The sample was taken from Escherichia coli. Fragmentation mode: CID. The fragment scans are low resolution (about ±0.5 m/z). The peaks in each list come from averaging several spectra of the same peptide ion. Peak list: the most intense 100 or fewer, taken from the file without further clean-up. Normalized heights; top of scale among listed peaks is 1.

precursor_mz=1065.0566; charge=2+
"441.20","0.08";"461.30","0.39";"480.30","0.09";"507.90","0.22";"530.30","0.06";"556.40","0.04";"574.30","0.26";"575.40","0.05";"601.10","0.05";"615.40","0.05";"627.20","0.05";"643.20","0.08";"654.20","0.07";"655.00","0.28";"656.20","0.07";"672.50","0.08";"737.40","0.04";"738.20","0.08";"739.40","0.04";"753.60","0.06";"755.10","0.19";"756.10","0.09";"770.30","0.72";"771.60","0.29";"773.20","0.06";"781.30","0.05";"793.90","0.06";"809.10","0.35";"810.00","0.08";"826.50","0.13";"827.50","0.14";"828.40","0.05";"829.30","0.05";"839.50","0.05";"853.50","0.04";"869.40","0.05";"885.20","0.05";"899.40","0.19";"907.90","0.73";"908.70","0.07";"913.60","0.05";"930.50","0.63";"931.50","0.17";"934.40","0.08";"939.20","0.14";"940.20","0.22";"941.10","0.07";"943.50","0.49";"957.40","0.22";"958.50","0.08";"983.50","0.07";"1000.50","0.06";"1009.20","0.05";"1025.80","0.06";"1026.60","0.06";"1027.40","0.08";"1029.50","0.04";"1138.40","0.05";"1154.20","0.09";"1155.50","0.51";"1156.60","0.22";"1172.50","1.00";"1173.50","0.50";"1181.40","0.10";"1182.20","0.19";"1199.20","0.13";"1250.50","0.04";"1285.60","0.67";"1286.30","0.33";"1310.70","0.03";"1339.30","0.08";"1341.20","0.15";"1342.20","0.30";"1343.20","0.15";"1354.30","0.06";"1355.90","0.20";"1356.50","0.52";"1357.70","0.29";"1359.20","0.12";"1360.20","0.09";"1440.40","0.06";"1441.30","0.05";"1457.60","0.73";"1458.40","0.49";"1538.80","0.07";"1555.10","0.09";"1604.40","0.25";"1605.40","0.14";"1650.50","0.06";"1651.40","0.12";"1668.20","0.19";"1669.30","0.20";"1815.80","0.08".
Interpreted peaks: 461.30 y4, 574.30 y5 +L, 770.30 y7 +PV, 930.50 y8 +C[Carbamidomethyl], 1172.50 y10 +QN, 1285.60 y11 +I, 643.20 y11(2+), 1356.50 y12 +A, 1457.60 y13 +T, 907.90 y16(2+) +PLF, 943.50 y17(2+) +A, 773.20 b7, 957.40 b9 +AI, 1027.40 y9-NH3, 934.40 y17-H2O(2+), 654.20 b6-H2O, 755.10 b7-H2O, 826.50 b8-H2O, 1181.40 b11-H2O, 1538.80 b14-NH3, 575.40 y5+i, 756.10 b7-H2O+i, 931.50 y8+i, 958.50 b9+i, 1173.50 y10+i, 1357.70 y12+i, 1458.40 y13+i
Peptide: QDAPLFTAIQNC[Carbamidomethyl]PVLSQVK (high)
Chemical formula: C94H153N25O29S; Cleavages seen: 10 of 18; Source protein: Glycogen debranching enzyme (glgX, P15067); Location: 349-367; Order not fixed by the main ion series: Q1-D2, P4-F6, Q10-N11, P13-V14, S16-K19